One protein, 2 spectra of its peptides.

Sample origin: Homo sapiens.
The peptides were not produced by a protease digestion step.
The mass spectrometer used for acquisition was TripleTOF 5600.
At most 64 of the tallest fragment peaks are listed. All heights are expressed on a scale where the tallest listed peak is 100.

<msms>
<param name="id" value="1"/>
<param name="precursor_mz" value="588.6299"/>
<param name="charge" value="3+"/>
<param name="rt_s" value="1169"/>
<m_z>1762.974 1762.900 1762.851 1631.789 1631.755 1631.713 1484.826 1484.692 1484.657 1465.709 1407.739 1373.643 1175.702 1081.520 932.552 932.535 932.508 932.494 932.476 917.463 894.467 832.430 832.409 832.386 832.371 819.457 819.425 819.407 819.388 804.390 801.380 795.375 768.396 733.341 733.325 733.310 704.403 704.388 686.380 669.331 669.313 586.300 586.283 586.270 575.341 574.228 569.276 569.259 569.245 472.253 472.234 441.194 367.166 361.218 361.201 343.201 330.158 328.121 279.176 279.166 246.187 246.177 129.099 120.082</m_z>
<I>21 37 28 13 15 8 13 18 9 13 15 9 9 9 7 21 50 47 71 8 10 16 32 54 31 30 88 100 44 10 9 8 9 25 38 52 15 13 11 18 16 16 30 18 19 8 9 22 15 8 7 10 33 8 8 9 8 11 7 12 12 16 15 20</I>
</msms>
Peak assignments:
129.099	y1-H2O
246.177	y2
279.166	y5-H2O++
343.201	b3
361.201	y3
367.166	b6++
472.234	b4
569.259	b5-NH3
575.341	y5
586.270	b10-H2O++
586.283	b5
669.313	b6-CH4SO
686.380	y6-H2O
704.388	y6
733.325	b6
768.396	b7-CH4SO
801.380	y7-H2O
804.390	a7
819.407	y7
832.386	b7
932.494	y8
Best candidate: KVDENM[Oxidation]VIDETLDVK [near certain, 99%]

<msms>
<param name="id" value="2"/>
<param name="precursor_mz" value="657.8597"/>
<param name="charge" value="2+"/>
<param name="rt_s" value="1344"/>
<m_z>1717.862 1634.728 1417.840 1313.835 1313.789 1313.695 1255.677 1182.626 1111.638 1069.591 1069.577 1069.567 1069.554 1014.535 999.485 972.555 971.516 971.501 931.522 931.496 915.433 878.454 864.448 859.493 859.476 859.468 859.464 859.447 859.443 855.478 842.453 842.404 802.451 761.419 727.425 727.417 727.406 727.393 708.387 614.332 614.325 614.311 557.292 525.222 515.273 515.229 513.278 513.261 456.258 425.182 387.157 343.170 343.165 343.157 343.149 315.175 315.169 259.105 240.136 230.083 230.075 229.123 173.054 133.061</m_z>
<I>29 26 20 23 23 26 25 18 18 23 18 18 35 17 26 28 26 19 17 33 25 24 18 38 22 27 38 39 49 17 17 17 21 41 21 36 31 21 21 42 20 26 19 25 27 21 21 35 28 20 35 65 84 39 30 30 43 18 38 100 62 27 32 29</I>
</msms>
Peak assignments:
133.061	y1
173.054	b2
229.123	y2-NH3
230.075	b3
315.169	a4
343.165	b4
387.157	internal-GAEE
456.258	b5
513.261	b6
802.451	y7
842.404	b9
859.447	y8
972.555	y9
1069.554	b11
1182.626	b12
Best candidate: DGGLIGAEEKVIN [near certain, 99%]

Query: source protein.
Amyloid beta precursor like protein 2 (APLP2, Q06481).

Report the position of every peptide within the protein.
DGGLIGAEEKVIN (632-644), KVDENMVIDETLDVK (648-662).

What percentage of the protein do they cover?
28 of 763 residues (4%).